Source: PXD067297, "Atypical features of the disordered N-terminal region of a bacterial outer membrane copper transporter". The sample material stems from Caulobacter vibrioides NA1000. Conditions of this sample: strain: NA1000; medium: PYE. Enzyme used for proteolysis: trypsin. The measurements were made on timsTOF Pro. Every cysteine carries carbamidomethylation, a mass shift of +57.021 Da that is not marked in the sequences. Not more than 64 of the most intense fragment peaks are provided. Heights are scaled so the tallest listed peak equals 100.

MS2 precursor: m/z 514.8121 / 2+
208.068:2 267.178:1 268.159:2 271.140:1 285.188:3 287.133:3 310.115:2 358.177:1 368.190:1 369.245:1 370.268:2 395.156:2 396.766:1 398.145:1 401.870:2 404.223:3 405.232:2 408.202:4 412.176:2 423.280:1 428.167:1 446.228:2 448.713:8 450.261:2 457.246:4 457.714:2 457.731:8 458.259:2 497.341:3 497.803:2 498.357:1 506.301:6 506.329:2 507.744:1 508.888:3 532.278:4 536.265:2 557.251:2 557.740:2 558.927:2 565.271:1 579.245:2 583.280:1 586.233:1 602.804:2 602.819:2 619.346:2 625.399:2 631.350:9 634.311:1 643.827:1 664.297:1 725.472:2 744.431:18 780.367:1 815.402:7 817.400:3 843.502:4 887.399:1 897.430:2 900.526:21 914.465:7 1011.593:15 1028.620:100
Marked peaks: y4 404.223, y5 +Q 532.278, y6 +V 631.350, y7 +L 744.431, y8 +V 843.502, y9 +G 900.526, b3 +KGV 285.188, b5 +LV 497.341, b6 +Q 625.399, b3-H2O 267.178, b3-NH3 268.159, parent-NH3++ 506.301, parent 1028.620, internal-GVLV 369.245
Best hit: KGVLVQGATR
ID confidence: very strong
Mods: none
Molecular formula: C44H81N15O13
Share of listed intensity explained: 59%
Bonds covered: 6 of 9
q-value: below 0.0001
Taxon: Caulobacter vibrioides
Measured neutral mass: 1027.610 Da
Peptide ends: one end was not made by the enzyme
Order taken from the database: G7-R10